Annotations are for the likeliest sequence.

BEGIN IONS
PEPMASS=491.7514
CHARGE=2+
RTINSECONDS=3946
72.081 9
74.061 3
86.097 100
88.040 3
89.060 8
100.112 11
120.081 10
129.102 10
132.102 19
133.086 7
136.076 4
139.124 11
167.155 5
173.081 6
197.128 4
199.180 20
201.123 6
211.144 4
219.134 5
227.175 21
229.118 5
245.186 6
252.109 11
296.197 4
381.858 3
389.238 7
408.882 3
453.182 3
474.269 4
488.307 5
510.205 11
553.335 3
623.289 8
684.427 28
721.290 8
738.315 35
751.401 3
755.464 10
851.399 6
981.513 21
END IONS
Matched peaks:
132.102,y1
245.186,y2
252.109,b2
453.182,b4
510.205,b5
623.289,b6
738.315,b7
851.399,b8
227.175,y2-H2O
721.290,b7-NH3
201.123,int. ID-CO
229.118,int. ID
86.097,L/I immonium
88.040,D immonium
Sequence: NHNSGIDLL [0.99]
Modified residues: none
Chemical formula: C41H67N13O15
Calculated monoisotopic mass: 981.4880 Da
Precursor error: +0.3 ppm
Intensity explained: 54%
Bonds covered: 6 of 8
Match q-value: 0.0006
From protein: Claudin domain-containing protein 1 (CLDND1, Q9NY35)
Position in protein: 124-132
Taxon: Homo sapiens
Residues whose order the peaks leave open: N1-H2, N3-S4

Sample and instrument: The sample material stems from Homo sapiens. Sample details: material: lung tumor tissue; clinical group: non-small cell lung carcinoma; extract: MHC class I immunoprecipitation (W6/32), eluted peptides. No protease was used to prepare these peptides. The experiment used orbitrap as its mass spectrometer.